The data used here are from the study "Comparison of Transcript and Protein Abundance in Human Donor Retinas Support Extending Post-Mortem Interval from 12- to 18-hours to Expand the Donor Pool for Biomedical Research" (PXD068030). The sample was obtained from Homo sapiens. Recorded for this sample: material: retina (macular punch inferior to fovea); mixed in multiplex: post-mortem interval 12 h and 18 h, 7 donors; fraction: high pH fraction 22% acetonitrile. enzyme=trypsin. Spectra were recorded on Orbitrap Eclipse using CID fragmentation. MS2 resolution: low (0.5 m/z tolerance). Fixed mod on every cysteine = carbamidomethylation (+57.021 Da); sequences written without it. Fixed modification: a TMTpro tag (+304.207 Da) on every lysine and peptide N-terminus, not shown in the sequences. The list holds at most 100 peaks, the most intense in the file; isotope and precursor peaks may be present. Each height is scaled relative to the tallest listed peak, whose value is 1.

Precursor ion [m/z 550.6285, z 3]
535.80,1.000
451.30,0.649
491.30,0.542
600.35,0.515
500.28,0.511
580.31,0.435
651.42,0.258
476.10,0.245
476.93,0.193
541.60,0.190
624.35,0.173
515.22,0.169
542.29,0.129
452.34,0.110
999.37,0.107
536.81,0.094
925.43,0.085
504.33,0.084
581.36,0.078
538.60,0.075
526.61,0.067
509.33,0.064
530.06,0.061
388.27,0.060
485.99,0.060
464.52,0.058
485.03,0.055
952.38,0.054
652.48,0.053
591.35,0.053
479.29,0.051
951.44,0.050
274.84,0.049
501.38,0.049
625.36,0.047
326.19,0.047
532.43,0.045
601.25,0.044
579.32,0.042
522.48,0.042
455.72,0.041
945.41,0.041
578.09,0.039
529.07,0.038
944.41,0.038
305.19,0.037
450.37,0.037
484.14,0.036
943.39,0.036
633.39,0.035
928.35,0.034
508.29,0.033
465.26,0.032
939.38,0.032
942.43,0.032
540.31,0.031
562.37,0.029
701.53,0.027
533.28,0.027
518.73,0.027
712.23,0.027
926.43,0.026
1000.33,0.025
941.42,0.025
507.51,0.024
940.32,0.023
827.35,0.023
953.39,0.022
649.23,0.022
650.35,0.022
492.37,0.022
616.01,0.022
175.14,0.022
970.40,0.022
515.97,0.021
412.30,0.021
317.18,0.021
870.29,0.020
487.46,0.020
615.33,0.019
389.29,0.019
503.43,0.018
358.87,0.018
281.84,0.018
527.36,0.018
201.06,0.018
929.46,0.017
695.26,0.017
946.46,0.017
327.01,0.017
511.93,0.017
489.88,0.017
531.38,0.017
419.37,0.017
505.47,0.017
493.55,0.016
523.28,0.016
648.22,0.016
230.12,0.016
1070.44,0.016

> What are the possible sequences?
FMEDTAAEK (confidence 0.99)

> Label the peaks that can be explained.
535.80 (b7 2+) | 451.30 (y1) | 491.30 (b6-H2O 2+) | 500.28 (b6 2+) | 580.31 (y2) | 651.42 (y3) | 999.37 (b6) | 581.36 (y2 13C) | 652.48 (y3 13C) | 633.39 (y3-H2O) | 928.35 (b5) | 562.37 (y2-H2O) | 1000.33 (b6 13C) | 827.35 (b4) | 412.30 (y5 2+) | 929.46 (b5 13C)

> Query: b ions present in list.
b4, b5, b6 and b7.

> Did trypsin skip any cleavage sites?
The peptide contains none.

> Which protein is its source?
Aminoacylase-1 (ACY1, Q03154), residues 210 to 218.